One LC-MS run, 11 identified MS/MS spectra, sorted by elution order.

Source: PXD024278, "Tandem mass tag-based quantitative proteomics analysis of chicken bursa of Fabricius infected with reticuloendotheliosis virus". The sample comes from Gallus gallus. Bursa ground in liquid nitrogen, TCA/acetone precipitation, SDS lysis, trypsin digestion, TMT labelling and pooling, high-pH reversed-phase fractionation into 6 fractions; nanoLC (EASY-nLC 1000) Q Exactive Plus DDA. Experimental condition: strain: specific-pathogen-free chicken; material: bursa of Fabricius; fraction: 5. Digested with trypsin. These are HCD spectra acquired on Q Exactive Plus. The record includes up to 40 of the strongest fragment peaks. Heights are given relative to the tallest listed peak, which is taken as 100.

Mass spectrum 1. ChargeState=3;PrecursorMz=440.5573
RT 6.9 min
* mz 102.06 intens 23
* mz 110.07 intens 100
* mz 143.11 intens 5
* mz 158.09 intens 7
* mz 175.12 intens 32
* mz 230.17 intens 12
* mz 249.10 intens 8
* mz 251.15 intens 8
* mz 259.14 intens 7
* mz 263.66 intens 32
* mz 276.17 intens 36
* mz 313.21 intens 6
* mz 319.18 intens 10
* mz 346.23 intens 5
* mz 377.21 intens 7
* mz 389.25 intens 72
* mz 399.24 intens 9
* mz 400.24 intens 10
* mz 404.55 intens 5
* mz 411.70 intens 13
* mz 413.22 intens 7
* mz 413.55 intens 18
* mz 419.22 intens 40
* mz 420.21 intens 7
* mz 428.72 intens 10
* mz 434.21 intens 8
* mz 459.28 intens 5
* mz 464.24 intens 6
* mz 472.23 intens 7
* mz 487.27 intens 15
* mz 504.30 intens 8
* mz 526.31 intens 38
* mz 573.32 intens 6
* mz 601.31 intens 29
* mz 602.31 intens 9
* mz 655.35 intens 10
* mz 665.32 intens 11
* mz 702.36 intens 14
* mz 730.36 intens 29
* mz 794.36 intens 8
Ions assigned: 175.12 = y(1) | 276.17 = y(2) | 389.25 = y(3) | 526.31 = y(4) | 263.66 = y(4)++ | 655.35 = y(5) | 428.72 = y(7)++ | 472.23 = y(8)++ | 377.21 = b(1) | 464.24 = b(2) | 665.32 = b(4) | 794.36 = b(5) | 158.09 = y(1)-NH3 | 259.14 = y(2)-NH3 | 319.18 = y(5)-H2O++ | 400.24 = b(2)-CH4SO | 487.27 = b(3)-CH4SO | 601.31 = b(4)-CH4SO | 730.36 = b(5)-CH4SO | 419.22 = precursor-CH4SO+++ | 251.15 = internal HL | 102.06 = imm E | 110.07 = imm H | 230.17 = cleaved tag
Match: [TMT6plex]-M[Oxidation]SSNEHLTR (0.99)
Calculated monoisotopic mass: 1318.6502 Da
From protein: Coiled-coil-helix-coiled-coil-helix domain containing 3 (CHCHD3, A0A8V0XGC0)

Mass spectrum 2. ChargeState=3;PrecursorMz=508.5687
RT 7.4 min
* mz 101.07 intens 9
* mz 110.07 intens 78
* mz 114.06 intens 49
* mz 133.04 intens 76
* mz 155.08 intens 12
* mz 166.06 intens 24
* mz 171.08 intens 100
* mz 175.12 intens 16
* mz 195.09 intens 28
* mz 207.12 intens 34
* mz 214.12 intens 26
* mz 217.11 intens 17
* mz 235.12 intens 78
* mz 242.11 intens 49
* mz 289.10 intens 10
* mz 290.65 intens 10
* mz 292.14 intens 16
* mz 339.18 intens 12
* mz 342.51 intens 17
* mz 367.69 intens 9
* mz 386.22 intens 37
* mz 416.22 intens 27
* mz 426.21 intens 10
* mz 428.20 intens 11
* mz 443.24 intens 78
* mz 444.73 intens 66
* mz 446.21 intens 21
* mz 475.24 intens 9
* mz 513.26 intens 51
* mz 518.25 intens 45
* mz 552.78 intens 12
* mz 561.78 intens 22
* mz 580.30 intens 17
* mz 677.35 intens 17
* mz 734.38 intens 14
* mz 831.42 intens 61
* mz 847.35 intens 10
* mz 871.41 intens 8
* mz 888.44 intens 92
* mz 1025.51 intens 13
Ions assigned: 175.12 = y(1) | 386.22 = y(4) | 443.24 = y(5) | 580.30 = y(6) | 290.65 = y(6)++ | 677.35 = y(7) | 339.18 = y(7)++ | 367.69 = y(8)++ | 831.42 = y(9) | 416.22 = y(9)++ | 888.44 = y(10) | 444.73 = y(10)++ | 1025.51 = y(11) | 513.26 = y(11)++ | 561.78 = y(12)++ | 114.06 = b(1) | 171.08 = b(2) | 242.11 = b(3) | 847.35 = b(9) | 426.21 = y(5)-NH3 | 871.41 = y(10)-NH3 | 214.12 = a(3) | 155.08 = internal GP | 195.09 = internal HG | 207.12 = internal PH-CO | 235.12 = internal PH | 289.10 = internal GAC[Carbamidomethyl] | 292.14 = internal PHG | 446.21 = internal PHGPG | 110.07 = imm H | 133.04 = imm C(cam)
Match: [Acetyl]-AGAC[Carbamidomethyl]PHGPGPHGPGGR (0.99)
Calculated monoisotopic mass: 1522.6848 Da
From protein: Protein farnesyltransferase subunit beta (FNTB, A0A1L1RSD4)

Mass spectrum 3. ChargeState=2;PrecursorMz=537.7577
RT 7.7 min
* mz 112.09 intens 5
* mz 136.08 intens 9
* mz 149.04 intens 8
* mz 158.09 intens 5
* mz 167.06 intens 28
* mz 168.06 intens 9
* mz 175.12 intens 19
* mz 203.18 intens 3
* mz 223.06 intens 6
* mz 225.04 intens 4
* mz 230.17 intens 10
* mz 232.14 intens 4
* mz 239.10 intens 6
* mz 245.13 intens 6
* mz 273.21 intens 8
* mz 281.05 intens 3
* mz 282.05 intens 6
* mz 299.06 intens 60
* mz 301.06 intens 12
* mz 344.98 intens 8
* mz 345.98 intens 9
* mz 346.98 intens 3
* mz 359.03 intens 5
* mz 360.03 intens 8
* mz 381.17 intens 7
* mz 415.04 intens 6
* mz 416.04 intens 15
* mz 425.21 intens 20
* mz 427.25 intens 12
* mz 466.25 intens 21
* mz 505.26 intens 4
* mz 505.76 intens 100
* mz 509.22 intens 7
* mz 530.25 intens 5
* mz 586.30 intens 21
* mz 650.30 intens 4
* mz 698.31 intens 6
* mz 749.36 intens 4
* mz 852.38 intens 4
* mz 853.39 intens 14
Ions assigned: 175.12 = y(1) | 425.21 = y(3) | 698.31 = y(6) | 650.30 = b(4) | 158.09 = y(1)-NH3 | 245.13 = y(2)-NH3 | 586.30 = b(4)-CH4SO | 749.36 = b(5)-CH4SO | 505.76 = precursor-CH4SO++ | 112.09 = imm R-NH3 | 136.08 = imm Y | 230.17 = cleaved tag
Match: [TMT6plex]-M[Oxidation]ASDYSR (0.90)
Calculated monoisotopic mass: 1073.5014 Da
From protein: HECT-type E3 ubiquitin transferase (HERC1, A0A8V1A1N8)

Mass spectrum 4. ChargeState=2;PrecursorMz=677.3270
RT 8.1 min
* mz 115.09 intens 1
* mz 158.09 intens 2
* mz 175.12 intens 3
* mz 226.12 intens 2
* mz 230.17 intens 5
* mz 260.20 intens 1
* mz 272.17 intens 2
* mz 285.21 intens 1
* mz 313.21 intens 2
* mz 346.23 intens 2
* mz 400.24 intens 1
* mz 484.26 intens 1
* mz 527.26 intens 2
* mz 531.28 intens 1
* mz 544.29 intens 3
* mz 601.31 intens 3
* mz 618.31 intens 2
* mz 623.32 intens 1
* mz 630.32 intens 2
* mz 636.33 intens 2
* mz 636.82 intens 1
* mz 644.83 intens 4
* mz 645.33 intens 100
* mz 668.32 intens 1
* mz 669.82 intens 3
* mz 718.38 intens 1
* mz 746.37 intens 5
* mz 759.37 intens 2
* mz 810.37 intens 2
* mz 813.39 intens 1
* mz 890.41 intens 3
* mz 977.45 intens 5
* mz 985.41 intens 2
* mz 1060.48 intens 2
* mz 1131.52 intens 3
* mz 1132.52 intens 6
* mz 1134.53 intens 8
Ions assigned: 175.12 = y(1) | 544.29 = y(5) | 759.37 = y(7) | 890.41 = y(8) | 977.45 = y(9) | 810.37 = b(5) | 158.09 = y(1)-NH3 | 527.26 = y(5)-NH3 | 400.24 = b(2)-CH4SO | 531.28 = b(3)-CH4SO | 618.31 = b(4)-CH4SO | 746.37 = b(5)-CH4SO | 645.33 = precursor-CH4SO++ | 668.32 = precursor-H2O++ | 230.17 = cleaved tag
Match: [TMT6plex]-M[Oxidation]SMSQPQSGR (0.90)
Calculated monoisotopic mass: 1352.6380 Da
From protein: LIM and cysteine rich domains 1 (LMCD1, E1BQR6)

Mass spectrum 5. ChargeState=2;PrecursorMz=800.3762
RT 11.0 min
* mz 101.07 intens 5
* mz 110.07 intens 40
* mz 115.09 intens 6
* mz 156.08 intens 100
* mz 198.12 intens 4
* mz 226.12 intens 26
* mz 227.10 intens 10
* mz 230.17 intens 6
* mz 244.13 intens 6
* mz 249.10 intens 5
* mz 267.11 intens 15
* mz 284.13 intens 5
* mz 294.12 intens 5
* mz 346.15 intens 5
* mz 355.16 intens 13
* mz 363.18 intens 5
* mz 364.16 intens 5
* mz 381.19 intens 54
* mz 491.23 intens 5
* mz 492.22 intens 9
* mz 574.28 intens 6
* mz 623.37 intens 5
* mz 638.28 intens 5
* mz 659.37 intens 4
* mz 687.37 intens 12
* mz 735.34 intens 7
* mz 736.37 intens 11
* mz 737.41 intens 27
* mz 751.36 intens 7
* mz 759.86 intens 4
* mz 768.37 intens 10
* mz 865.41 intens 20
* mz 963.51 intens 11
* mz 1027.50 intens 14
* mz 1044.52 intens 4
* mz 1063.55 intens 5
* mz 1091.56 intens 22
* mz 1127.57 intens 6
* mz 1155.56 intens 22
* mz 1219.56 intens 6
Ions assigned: 156.08 = y(1) | 284.13 = y(2) | 381.19 = y(3) | 735.34 = y(6) | 638.28 = b(3) | 751.36 = b(4) | 865.41 = b(5) | 1219.56 = b(8) | 267.11 = y(2)-NH3 | 363.18 = y(3)-H2O | 364.16 = y(3)-NH3 | 491.23 = y(4)-H2O | 492.22 = y(4)-NH3 | 574.28 = b(3)-CH4SO | 687.37 = b(4)-CH4SO | 1027.50 = b(7)-CH4SO | 1155.56 = b(8)-CH4SO | 768.37 = precursor-CH4SO++ | 198.12 = internal QP-CO | 226.12 = internal QP | 227.10 = internal PE | 355.16 = internal PEQ | 101.07 = imm Q | 110.07 = imm H | 230.17 = cleaved tag
Match: [TMT6plex]-M[Oxidation]M[Oxidation]NINPEQPQH (0.99)
Calculated monoisotopic mass: 1598.7384 Da
From protein: SEC23-interacting protein (SEC23IP, A0A8V0XG70)

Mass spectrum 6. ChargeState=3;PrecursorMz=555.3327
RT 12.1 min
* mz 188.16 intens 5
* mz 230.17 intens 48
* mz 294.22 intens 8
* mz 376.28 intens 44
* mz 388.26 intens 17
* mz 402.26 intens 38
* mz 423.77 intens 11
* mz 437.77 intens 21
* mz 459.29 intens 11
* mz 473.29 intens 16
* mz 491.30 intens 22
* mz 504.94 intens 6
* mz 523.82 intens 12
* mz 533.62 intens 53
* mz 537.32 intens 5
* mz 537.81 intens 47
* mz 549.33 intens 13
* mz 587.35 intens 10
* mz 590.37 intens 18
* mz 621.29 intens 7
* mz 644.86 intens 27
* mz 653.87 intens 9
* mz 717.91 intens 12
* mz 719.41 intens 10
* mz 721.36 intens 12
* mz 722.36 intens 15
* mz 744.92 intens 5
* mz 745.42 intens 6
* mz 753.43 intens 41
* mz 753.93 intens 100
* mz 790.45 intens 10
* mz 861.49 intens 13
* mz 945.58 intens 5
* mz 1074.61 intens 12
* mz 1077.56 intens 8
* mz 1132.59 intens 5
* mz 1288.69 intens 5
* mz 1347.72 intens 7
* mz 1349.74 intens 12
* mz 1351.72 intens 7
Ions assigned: 376.28 = y(1) | 491.30 = y(2) | 590.37 = y(3) | 719.41 = y(4) | 790.45 = y(5) | 861.49 = y(6) | 1077.56 = y(8) | 294.22 = b(1)++ | 402.26 = b(3)++ | 437.77 = b(4)++ | 945.58 = b(5) | 473.29 = b(5)++ | 1074.61 = b(6) | 537.81 = b(6)++ | 587.35 = b(7)++ | 644.86 = b(8)++ | 549.33 = precursor-H2O+++ | 230.17 = cleaved tag
Match: [TMT6plex]-K[TMT6plex]SEAAEVDK[TMT6plex] (0.99)
Calculated monoisotopic mass: 1662.9761 Da

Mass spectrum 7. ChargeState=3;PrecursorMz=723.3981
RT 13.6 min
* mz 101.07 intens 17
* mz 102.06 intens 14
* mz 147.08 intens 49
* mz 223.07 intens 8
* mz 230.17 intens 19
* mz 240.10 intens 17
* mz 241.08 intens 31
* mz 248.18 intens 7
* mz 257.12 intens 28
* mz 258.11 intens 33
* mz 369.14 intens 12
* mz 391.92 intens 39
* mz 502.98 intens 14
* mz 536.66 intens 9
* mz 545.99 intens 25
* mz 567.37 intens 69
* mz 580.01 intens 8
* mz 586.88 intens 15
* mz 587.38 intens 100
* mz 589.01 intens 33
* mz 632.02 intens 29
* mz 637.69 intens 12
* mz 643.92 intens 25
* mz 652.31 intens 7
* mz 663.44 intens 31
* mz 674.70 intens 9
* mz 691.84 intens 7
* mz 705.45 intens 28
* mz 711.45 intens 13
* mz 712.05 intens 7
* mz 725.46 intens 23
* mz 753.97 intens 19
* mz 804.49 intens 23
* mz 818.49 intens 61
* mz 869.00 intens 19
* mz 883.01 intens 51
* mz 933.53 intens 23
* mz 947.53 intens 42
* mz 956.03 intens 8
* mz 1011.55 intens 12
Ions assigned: 147.08 = y(1) | 587.38 = b(4)++ | 643.92 = b(5)++ | 725.46 = b(6)++ | 753.97 = b(7)++ | 818.49 = b(8)++ | 883.01 = b(9)++ | 947.53 = b(10)++ | 1011.55 = b(11)++ | 257.12 = y(2)-H2O | 258.11 = y(2)-NH3 | 101.07 = imm Q | 102.06 = imm E | 230.17 = cleaved tag
Match: [TMT6plex]-K[TMT6plex]K[TMT6plex]NDIYGEEEQQ (0.99)
Calculated monoisotopic mass: 2167.1729 Da

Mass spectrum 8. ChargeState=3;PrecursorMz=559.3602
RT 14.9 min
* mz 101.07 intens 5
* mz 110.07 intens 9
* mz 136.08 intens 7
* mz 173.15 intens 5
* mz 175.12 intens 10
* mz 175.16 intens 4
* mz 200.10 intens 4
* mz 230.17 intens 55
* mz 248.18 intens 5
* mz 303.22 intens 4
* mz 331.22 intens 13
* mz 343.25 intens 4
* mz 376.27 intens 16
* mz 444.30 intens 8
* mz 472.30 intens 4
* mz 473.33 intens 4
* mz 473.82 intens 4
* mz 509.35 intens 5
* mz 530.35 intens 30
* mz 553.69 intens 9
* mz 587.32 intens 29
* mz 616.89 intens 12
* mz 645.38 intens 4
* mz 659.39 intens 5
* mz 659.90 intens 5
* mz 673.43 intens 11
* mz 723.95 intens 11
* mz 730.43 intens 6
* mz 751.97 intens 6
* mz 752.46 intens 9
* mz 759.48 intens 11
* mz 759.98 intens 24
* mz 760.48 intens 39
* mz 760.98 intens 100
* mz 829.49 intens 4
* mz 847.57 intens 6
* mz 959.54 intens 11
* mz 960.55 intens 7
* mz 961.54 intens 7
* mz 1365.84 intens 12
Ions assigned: 376.27 = y(1) | 847.57 = y(3) | 473.82 = y(4)++ | 509.35 = y(5)++ | 616.89 = y(7)++ | 673.43 = y(8)++ | 331.22 = b(1) | 444.30 = b(2) | 659.39 = b(4) | 730.43 = b(5) | 829.49 = b(6) | 303.22 = a(1) | 553.69 = precursor-NH3+++ | 101.07 = imm Q | 230.17 = cleaved tag
Match: [TMT6plex]-TISQAVNK[TMT6plex]K[TMT6plex] (0.99)
Calculated monoisotopic mass: 1675.0601 Da
From protein: Nck-associated protein 1 (NCKAP1, A0A8V0YC99)

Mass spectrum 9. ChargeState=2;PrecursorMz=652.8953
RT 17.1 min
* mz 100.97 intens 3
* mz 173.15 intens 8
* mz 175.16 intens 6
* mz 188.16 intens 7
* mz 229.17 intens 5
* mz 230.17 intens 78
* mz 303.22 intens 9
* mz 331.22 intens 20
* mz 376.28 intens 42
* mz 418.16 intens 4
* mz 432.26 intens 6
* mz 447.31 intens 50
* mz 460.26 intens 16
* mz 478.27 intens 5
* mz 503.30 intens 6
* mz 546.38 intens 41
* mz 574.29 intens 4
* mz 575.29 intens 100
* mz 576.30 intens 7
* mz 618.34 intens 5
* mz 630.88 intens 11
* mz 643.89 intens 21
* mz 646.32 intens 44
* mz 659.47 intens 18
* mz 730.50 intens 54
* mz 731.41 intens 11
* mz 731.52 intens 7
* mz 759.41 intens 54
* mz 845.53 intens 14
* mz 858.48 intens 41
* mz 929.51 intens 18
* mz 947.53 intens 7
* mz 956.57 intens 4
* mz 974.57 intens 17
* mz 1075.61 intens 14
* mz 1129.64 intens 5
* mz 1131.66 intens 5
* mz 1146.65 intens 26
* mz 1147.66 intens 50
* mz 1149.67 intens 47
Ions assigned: 376.28 = y(1) | 447.31 = y(2) | 546.38 = y(3) | 659.47 = y(4) | 730.50 = y(5) | 845.53 = y(6) | 974.57 = y(7) | 331.22 = b(1) | 460.26 = b(2) | 575.29 = b(3) | 646.32 = b(4) | 759.41 = b(5) | 858.48 = b(6) | 929.51 = b(7) | 303.22 = a(1) | 432.26 = a(2) | 731.41 = a(5) | 643.89 = precursor-H2O++ | 230.17 = cleaved tag
Match: [TMT6plex]-TEDAIVAK[TMT6plex] (0.99)
Calculated monoisotopic mass: 1303.7753 Da

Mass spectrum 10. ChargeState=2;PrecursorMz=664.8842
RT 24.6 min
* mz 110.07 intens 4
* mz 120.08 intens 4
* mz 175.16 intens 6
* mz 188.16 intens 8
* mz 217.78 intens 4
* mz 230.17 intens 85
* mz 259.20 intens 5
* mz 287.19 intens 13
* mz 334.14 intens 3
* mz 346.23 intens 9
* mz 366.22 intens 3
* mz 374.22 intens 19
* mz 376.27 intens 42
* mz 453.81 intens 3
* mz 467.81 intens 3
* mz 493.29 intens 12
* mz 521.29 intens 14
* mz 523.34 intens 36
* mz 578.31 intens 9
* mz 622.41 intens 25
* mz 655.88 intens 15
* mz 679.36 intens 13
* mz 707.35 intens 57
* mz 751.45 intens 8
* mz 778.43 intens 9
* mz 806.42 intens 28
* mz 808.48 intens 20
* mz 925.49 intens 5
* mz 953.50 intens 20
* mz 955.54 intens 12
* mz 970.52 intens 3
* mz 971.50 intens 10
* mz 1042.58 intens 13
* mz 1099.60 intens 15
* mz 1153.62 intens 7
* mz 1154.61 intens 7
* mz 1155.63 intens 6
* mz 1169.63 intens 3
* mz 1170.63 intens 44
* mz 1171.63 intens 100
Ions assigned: 376.27 = y(1) | 523.34 = y(2) | 622.41 = y(3) | 751.45 = y(4) | 808.48 = y(5) | 955.54 = y(6) | 1042.58 = y(7) | 287.19 = b(1) | 374.22 = b(2) | 521.29 = b(3) | 578.31 = b(4) | 707.35 = b(5) | 806.42 = b(6) | 953.50 = b(7) | 259.20 = a(1) | 346.23 = a(2) | 493.29 = a(3) | 679.36 = a(5) | 778.43 = a(6) | 655.88 = precursor-H2O++ | 334.14 = internal FGE | 120.08 = imm F | 230.17 = cleaved tag
Match: [TMT6plex]-GSFGEVFK[TMT6plex] (0.99)
Calculated monoisotopic mass: 1327.7542 Da

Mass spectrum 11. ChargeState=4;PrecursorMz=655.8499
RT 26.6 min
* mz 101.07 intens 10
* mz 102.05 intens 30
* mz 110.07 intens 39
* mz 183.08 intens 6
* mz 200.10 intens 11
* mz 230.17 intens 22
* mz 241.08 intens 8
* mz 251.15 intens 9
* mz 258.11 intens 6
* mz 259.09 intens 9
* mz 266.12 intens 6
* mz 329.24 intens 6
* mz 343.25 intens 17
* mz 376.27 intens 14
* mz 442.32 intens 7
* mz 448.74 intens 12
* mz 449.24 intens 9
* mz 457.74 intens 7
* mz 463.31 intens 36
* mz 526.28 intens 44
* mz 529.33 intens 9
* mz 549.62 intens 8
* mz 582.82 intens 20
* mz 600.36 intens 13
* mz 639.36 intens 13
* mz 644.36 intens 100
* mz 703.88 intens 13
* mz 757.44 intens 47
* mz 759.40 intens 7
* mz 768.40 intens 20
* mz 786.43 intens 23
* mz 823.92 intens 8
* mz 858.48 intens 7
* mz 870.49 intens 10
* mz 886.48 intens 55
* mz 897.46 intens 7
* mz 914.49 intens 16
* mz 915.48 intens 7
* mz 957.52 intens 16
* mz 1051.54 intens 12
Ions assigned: 376.27 = y(1) | 463.31 = y(2) | 600.36 = y(3) | 786.43 = y(5) | 914.49 = y(6) | 457.74 = y(6)++ | 1051.54 = y(7) | 526.28 = y(7)++ | 582.82 = y(8)++ | 639.36 = y(9)++ | 703.88 = y(10)++ | 768.40 = y(11)++ | 343.25 = b(1) | 529.33 = b(2) | 644.36 = b(3) | 757.44 = b(4) | 886.48 = b(5) | 957.52 = b(6) | 897.46 = y(6)-NH3 | 448.74 = y(6)-H2O++ | 449.24 = y(6)-NH3++ | 759.40 = y(11)-H2O++ | 823.92 = y(12)-NH3++ | 858.48 = a(5) | 200.10 = internal AQ | 241.08 = internal EE-H2O | 251.15 = internal LH | 258.11 = internal QE | 259.09 = internal EE | 266.12 = internal HQ | 101.07 = imm Q | 102.05 = imm E | 110.07 = imm H | 230.17 = cleaved tag
Match: [TMT6plex]-LWDLEAQEEILHQEGHSK[TMT6plex] (0.99)
Calculated monoisotopic mass: 2619.3699 Da
From protein: U4/U6 small nuclear ribonucleoprotein Prp4 (PRPF4, A0A8V1AGK5)